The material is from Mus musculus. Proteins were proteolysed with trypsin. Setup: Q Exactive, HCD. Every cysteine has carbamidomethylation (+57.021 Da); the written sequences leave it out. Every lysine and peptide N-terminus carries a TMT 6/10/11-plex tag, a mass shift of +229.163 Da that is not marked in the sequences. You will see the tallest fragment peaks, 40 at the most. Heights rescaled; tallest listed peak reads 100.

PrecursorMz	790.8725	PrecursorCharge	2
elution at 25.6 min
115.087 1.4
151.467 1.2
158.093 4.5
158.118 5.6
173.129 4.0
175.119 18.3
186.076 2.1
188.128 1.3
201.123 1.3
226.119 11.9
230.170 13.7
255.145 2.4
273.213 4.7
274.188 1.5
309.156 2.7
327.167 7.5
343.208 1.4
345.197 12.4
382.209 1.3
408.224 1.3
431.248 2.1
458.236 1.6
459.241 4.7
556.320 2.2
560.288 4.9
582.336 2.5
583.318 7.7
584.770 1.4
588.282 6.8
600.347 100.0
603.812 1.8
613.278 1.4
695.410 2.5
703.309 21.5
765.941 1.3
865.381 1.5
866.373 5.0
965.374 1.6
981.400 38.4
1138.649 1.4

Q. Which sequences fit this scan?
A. DNEDYDPQTVR
Confidence: secure

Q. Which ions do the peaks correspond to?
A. {"y1-17": 158.093, "int TV-28": 173.129, "y1": 175.119, "int TV": 201.123, "int PQ": 226.119, "intact tag": 230.170, "y2": 274.188, "int PQT-18": 309.156, "int PQT": 327.167, "b1": 345.197, "a2": 431.248, "b2": 459.241, "a3": 560.288, "y5-18": 582.336, "y5-17": 583.318, "b3": 588.282, "y5": 600.347, "b4": 703.309, "b5": 866.373, "b6": 981.400}

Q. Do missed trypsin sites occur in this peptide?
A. None.

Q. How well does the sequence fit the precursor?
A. The mass error is -0.8 ppm, as the calculated m/z is 790.8731.